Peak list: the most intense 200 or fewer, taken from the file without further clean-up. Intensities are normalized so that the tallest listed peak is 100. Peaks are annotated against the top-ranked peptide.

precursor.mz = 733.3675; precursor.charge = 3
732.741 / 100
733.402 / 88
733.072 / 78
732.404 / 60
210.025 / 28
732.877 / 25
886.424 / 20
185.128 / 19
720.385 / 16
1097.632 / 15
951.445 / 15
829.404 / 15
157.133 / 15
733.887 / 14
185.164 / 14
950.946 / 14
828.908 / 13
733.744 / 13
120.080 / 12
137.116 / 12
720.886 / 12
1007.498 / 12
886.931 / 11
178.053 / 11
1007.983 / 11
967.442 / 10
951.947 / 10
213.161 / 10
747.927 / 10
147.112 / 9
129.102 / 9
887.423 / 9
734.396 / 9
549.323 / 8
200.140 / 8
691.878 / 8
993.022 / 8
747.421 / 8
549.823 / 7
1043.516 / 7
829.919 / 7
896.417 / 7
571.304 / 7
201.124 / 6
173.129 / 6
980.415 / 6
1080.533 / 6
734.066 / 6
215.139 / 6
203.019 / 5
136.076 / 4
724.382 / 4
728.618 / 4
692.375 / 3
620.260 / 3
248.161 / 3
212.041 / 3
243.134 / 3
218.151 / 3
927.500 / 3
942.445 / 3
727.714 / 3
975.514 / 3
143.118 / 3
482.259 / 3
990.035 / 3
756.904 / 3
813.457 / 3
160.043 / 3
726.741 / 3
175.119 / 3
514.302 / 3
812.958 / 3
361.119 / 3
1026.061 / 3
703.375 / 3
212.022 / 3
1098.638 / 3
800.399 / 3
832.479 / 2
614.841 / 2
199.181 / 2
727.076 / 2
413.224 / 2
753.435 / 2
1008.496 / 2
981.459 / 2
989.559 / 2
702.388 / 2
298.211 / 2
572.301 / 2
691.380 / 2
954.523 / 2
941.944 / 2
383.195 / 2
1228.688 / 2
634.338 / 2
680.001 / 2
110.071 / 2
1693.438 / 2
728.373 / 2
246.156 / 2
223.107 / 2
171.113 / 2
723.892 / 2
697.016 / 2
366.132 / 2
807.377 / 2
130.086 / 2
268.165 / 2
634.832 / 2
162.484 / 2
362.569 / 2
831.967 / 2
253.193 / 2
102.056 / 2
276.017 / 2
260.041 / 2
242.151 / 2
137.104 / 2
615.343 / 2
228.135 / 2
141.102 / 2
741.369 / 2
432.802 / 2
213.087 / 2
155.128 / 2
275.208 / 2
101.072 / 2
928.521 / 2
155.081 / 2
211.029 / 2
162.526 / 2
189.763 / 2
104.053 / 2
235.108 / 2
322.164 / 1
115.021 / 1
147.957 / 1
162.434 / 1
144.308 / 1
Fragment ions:
imm(E): 102.06
imm(F): 120.08
y1-H2O: 129.10
y1-NH3: 130.09
y1: 147.11
a2: 157.13
b2: 185.13
y2: 248.16
b3: 298.21
y4: 482.26
y11++: 614.84
y11++ M+1: 615.34
y12-H2O++: 634.34
y13++: 691.88
y13++ M+1: 692.38
y14++: 720.39
y14++ M+1: 720.89
y6: 724.38
y15++: 800.40
y16++: 828.91
y16++ M+1: 829.40
y17++: 886.42
y17++ M+1: 886.93
y18-H2O++: 941.94
y18-NH3++: 942.45
y18++: 950.95
y18++ M+1: 951.45
y18++ M+2: 951.95
y19++: 1007.50
Sequences that fit: {"LALEDGC[Carbamidomethyl]GPGPGPPRELSFTK": "very strong, 99%"}
Formula: C96H152N26O31S | Mass error: -1.4 ppm | Source protein: E3 ubiquitin-protein ligase TRIM47 (TRIM47, Q96LD4) | Taxon: Homo sapiens

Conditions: organism=Homo sapiens. Experimental condition: material: UPS1 protein standard spike-in; dose: 300 fmol UPS1; method: Q Exactive shotgun LC-MS/MS. The protein sample was treated with trypsin for digestion. MS2 fragmentation method: HCD.